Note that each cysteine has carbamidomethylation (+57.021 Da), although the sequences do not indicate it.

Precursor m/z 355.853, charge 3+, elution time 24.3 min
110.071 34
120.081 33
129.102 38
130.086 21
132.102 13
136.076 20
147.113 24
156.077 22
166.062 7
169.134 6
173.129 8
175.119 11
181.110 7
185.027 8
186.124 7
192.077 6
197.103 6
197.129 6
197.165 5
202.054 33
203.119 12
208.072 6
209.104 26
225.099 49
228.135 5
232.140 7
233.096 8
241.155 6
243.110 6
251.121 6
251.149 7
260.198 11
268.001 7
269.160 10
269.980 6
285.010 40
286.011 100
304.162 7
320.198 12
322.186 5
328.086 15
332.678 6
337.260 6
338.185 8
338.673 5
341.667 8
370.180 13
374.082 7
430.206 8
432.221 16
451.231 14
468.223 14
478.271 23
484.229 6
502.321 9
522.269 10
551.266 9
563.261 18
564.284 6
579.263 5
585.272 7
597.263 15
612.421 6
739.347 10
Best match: LNVGPTHDGR (confidence 0.90)
Mods: none; Protein match: Alpha-L-fucosidase (fuca2, Q68EI7); Residues: 322-331; Taxon: Danio rerio; Observed mass: 1064.537 Da; Stretches of unproven order: L1-N2, H7-D8
Assignments:
110.071 34 Imm-H
120.081 33 ?
129.102 38 ?
130.086 21 ?
132.102 13 ?
136.076 20 ?
147.113 24 ?
156.077 22 ?
166.062 7 ?
169.134 6 ?
173.129 8 ?
175.119 11 y1
181.110 7 ?
185.027 8 ?
186.124 7 ?
192.077 6 ?
197.103 6 ?
197.129 6 ?
197.165 5 ?
202.054 33 ?
203.119 12 ?
208.072 6 ?
209.104 26 ?
225.099 49 ?
228.135 5 b2
232.140 7 y2
233.096 8 ?
241.155 6 ?
243.110 6 ?
251.121 6 ?
251.149 7 ?
260.198 11 ?
268.001 7 ?
269.160 10 ?
269.980 6 ?
285.010 40 ?
286.011 100 ?
304.162 7 ?
320.198 12 ?
322.186 5 ?
328.086 15 ?
332.678 6 ?
337.260 6 ?
338.185 8 ?
338.673 5 ?
341.667 8 y6 2+
370.180 13 y7 2+
374.082 7 ?
430.206 8 ?
432.221 16 ?
451.231 14 ?
468.223 14 y9-NH3 2+
478.271 23 ?
484.229 6 y4
502.321 9 ?
522.269 10 ?
551.266 9 ?
563.261 18 ?
564.284 6 ?
579.263 5 ?
585.272 7 y5
597.263 15 ?
612.421 6 ?
739.347 10 y7

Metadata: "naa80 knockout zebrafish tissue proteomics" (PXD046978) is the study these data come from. The sample was prepared from Danio rerio. The sample: material: gut; genotype: wild type. Digestion of the proteins employed trypsin. Instrument: Orbitrap Exploris 480 (fragmentation by HCD).